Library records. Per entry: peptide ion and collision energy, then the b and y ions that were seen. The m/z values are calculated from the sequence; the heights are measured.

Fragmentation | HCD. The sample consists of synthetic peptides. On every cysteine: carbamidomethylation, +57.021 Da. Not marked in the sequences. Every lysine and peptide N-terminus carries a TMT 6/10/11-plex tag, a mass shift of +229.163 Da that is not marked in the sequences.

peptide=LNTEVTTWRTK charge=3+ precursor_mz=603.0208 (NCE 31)
477.323 = 500 <y2>
560.837 = 999 <y7++>
687.387 = 999 <b4>
732.904 = 500 <y10++>

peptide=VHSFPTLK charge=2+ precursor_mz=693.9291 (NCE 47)
329.239 = 999 <b1>
376.276 = 799 <y1>
466.298 = 589 <b2>
489.360 = 310 <y2>
553.330 = 410 <b3>
590.407 = 140 <y3>
687.460 = 549 <y4>
700.398 = 90 <b4>
834.529 = 110 <y5>
921.561 = 60 <y6>

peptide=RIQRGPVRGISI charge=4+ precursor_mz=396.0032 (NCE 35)
132.102 = 431 <y1>
193.639 = 114 <b1++>
219.134 = 295 <y2>
250.181 = 23 <b2++>
261.843 = 250 <b4+++>
280.850 = 68 <b5+++>
313.201 = 250 <b6+++>
314.211 = 68 <b3++>
346.224 = 636 <b7+++>
386.271 = 23 <b1>
392.261 = 91 <b4++>
398.258 = 182 <b8+++>
417.265 = 522 <b9+++>
420.772 = 45 <b5++>
454.960 = 114 <b10+++>
469.298 = 999 <b6++>
483.970 = 159 <b11+++>
518.833 = 114 <b7++>
541.825 = 68 <y10++>
596.883 = 45 <b8++>
598.367 = 68 <y11++>
627.414 = 23 <b3>
741.462 = 91 <y7>
798.483 = 68 <y8>

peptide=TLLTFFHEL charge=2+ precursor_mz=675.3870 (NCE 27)
261.145 = 10 <y2>
331.218 = 10 <b1>
398.203 = 210 <y3>
444.302 = 20 <b2>
545.318 = 559 <b7++>
557.386 = 30 <b3>
609.840 = 999 <b8++>
658.434 = 60 <b4>
692.340 = 20 <y5>
793.388 = 10 <y6>
805.502 = 130 <b5>
952.570 = 320 <b6>
1089.629 = 20 <b7>

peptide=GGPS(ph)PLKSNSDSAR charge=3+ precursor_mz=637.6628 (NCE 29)
175.119 = 80 <y1>
246.156 = 10 <y2>
287.192 = 20 <b1>
333.188 = 180 <y3>
344.213 = 40 <b2>
535.247 = 20 <y5>
547.294 = 50 <y8++>
588.333 = 90 <b7++>
608.264 = 60 <b4>
652.362 = 999 <y10++>
736.322 = 30 <y7>
789.900 = 90 <b11++>
812.898 = 10 <y13++>
868.935 = 20 <b13++>

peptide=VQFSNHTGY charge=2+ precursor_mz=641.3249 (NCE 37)
182.081 = 90 <y1>
239.103 = 50 <y2>
329.239 = 130 <b1>
457.297 = 190 <b2>
471.753 = 130 <b6++>
477.209 = 30 <y4>
522.277 = 60 <b7++>
550.788 = 40 <b8++>
604.366 = 120 <b3>
691.398 = 280 <b4>
805.441 = 999 <b5>
942.500 = 20 <b6>